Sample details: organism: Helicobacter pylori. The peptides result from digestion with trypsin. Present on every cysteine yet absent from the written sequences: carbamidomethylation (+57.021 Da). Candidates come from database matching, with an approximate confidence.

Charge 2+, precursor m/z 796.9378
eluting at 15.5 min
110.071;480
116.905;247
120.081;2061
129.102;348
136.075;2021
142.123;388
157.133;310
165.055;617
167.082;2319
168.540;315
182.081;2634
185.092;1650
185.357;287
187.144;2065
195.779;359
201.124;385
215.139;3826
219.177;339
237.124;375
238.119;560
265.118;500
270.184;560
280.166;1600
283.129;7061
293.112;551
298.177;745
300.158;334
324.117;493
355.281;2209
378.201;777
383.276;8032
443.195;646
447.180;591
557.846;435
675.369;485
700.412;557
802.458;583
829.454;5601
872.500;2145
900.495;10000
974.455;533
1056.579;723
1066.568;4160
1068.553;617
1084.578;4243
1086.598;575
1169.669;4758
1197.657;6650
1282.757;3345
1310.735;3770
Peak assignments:
| m/z | ion |
|---|---|
| 182.081 | y_1 |
| 283.129 | y_2 |
| 383.276 | b_3 |
| 700.412 | b_6 |
| 829.454 | b_7 |
| 900.495 | b_8 |
| 1084.578 | b_10 |
| 1197.657 | b_11 |
| 1310.735 | b_12 |
| 265.118 | y_2-H2O |
| 378.201 | y_3-H2O |
| 675.369 | y_6-H2O |
| 1066.568 | b_10-H2O |
| 355.281 | a_3 |
| 872.500 | a_8 |
| 1056.579 | a_10 |
| 1169.669 | a_11 |
| 1282.757 | a_12 |
| 167.082 | PS-H2O internal |
| 185.092 | PS internal |
| 187.144 | LT-CO internal |
| 201.124 | SI internal |
| 215.139 | LT internal |
| 280.166 | PSI-H2O internal |
| 293.112 | YE internal |
| 298.177 | PSI internal |
| 447.180 | PGYE internal |
| 136.075 | Imm-Y |
Top hit: RLIPGYEAPSILTY
Match confidence: 99%
Modified residues: none
Chemical formula: C75H117N17O21
Monoisotopic mass: 1591.8610 Da
Precursor error: +0.0 ppm
Share of listed intensity explained: 88%
Bond coverage: 8 of 13
Neutral mass: 1591.861 Da
Cleavage: one end was not made by the enzyme
Residues the ladder does not order: R1-I3, P4-Y6, P9-S10